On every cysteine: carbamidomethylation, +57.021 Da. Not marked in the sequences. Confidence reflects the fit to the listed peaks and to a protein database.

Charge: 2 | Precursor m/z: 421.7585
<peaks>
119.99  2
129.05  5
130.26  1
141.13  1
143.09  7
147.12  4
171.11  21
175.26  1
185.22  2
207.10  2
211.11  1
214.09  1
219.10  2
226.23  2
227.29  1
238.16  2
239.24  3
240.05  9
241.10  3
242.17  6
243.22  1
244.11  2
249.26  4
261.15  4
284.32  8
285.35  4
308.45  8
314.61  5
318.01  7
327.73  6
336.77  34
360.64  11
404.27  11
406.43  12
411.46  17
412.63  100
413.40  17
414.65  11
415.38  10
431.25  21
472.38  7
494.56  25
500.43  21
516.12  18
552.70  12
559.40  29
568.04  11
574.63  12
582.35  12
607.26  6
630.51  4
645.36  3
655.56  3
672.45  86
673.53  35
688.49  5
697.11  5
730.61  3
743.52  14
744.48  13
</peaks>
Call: VALQGINK
Confidence: very strong
Theoretical neutral mass: 841.5022 Da | Share of listed intensity explained: 55% | Backbone bonds with an ion: 6 of 7
Marked peaks: 147.12 y_1, 261.15 y_2, 431.25 y_4, 559.40 y_5, 672.45 y_6, 336.77 y_6++, 743.52 y_7, 171.11 b_2, 284.32 b_3, 582.35 b_6, 655.56 y_6-NH3, 143.09 a_2, 412.63 prec-H2O++, 673.53 y_6 isotope

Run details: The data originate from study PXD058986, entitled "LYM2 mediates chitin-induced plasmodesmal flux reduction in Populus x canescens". Sampled organism(s): Populus tremula x Populus alba. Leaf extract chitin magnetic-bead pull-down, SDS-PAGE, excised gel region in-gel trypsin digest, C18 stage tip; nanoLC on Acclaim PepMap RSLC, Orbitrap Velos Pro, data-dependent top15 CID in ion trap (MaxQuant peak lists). The sample: strain: INRA 717-1B4; material: leaf; extract: chitin bead affinity pull-down, SDS-PAGE gel slice in-gel tryptic digest. Cleavage enzyme: trypsin. The experiment used LTQ Orbitrap Velos as its mass spectrometer. Fragments were measured at unit resolution, so match them within 0.5 m/z.